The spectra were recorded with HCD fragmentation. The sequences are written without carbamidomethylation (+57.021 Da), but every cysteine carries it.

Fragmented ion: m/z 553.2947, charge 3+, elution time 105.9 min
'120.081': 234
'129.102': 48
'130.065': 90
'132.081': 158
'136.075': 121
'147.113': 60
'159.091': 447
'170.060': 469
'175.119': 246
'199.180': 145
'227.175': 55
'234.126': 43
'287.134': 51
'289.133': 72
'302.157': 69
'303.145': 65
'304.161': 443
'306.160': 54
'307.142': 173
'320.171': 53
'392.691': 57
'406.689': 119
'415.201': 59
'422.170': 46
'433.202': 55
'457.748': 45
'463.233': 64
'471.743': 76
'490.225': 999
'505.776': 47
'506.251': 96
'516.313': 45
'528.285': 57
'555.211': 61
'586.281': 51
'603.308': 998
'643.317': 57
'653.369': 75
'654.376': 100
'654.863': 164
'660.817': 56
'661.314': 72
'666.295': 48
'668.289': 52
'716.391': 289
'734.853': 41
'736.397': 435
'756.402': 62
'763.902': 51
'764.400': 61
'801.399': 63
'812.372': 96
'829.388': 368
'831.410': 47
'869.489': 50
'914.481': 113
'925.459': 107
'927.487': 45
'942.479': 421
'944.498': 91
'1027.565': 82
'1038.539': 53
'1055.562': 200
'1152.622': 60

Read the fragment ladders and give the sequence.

Neutral precursor mass: 1656.862 Da, from m/z 553.2947 at charge 3+.

Beginning at water plus a proton (19.018), read the y ions from the C-terminus:
y1 175.119: +156.101 = R
y2 304.161: +129.042 = E
y3 433.202: +129.041 = E
y4 490.225: +57.023 = G
y6 716.391: +226.166 = possibly L/I + L/I
y(n) 1152.622: +436.231 = a stretch of undetermined residues
Difference between MH+ and the last y ion: 505.25 = a stretch of undetermined residues

Take a proton (1.007) as the start and read the b series from the N-terminus:
b(n) 506.251: +505.244 = a stretch of undetermined residues
b(n) 603.308: +97.057 = P
b(n) 829.388: +226.080 = a gap (could be E + P, in either order)
b(n) 942.479: +113.091 = L/I
b(n) 1055.562: +113.083 = L/I

Given the precursor mass, the b ion at 1055.562 and the y ion at 490.225 break bonds that are 113.09 apart: L/I

Partial sequence: <gap 505.244>P<gap 226.080>LLLGEER. Each L may be isoleucine.

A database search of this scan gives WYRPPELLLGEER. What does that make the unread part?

WYR accounts for the 505.244 gap (calc. 505.244).
PE accounts for the 226.080 gap (calc. 226.095).
Its calculated mass is 1656.862 Da, and the precursor gives 1656.862.

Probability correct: 99%
Annotated peaks:
immonium Y 136.075
immonium W 159.091
y1 175.119
internal LL-CO 199.180
internal LL 227.175
y2-NH3 287.134
b4²⁺ 302.157
y2 304.161
internal YR 320.171
b6-NH3²⁺ 406.689
b6²⁺ 415.201
y3 433.202
b7-NH3²⁺ 463.233
b7²⁺ 471.743
y4 490.225
b3 506.251
b8²⁺ 528.285
b4-NH3 586.281
b4 603.308
y11²⁺ 654.863
y6 716.391
y12²⁺ 736.397
a6 801.399
b6-NH3 812.372
b6 829.388
a7 914.481
b7-NH3 925.459
b7 942.479
a8 1027.565
b8-NH3 1038.539
b8 1055.562
y10 1152.622